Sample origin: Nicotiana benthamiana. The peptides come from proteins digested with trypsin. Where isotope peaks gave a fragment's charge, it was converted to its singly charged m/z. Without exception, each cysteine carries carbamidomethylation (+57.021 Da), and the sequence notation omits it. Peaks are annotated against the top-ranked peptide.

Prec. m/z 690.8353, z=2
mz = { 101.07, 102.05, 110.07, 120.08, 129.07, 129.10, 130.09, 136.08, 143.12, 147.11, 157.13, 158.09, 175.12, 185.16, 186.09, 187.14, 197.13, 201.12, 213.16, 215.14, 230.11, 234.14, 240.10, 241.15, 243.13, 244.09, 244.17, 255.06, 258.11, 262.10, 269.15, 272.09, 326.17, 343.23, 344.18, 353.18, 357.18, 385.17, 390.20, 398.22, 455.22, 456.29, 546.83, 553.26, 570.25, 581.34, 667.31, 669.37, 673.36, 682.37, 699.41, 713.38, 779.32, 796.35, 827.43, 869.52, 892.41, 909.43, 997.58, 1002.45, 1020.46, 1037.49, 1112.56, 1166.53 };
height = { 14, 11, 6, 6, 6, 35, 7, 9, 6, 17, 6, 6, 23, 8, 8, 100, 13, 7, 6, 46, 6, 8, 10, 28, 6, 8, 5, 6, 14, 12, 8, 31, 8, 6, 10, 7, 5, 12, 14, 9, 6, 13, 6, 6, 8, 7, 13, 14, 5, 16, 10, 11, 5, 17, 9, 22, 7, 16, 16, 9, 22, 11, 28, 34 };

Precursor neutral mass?
The m/z less the proton mass (1.00728), all multiplied by 2, is 1379.656 Da.

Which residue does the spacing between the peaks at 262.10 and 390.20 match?
Between the peaks lies a gap of 128.10, matching lysine (K), for which the residue mass is 128.09.

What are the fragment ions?
101.07 -> imm Q, 102.05 -> imm E, 136.08 -> imm Y, 187.14 -> a2, 197.13 -> b2-H2O, 215.14 -> b2, 230.11 -> internal EQ-CO, 240.10 -> internal EQ-H2O, 243.13 -> internal LE, 244.09 -> y2-H2O, 258.11 -> internal EQ, 262.10 -> y2, 326.17 -> b3-H2O, 344.18 -> b3, 357.18 -> internal LEN, 390.20 -> y3, 455.22 -> y7^2, 553.26 -> y4, 667.31 -> y5, 779.32 -> y6-NH3, 796.35 -> y6, 892.41 -> y7-NH3, 909.43 -> y7, 1020.46 -> y8-NH3, 1037.49 -> y8, 1166.53 -> y9

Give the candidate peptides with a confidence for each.
TLEQLENYKNE [secure]

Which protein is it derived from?
ATP synthase subunit b, chloroplastic (atpF, Q3C1H3, Nicotiana sylvestris), residues 117 to 127; number of other genes with the same peptide: 2.

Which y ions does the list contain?
y2, y3, y4, y5, y6, y7, y8 and y9.

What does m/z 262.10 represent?
m/z 262.10: y2, the last 2 residues (NE), charge 1+.

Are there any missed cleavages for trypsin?
1, C-terminal to K9.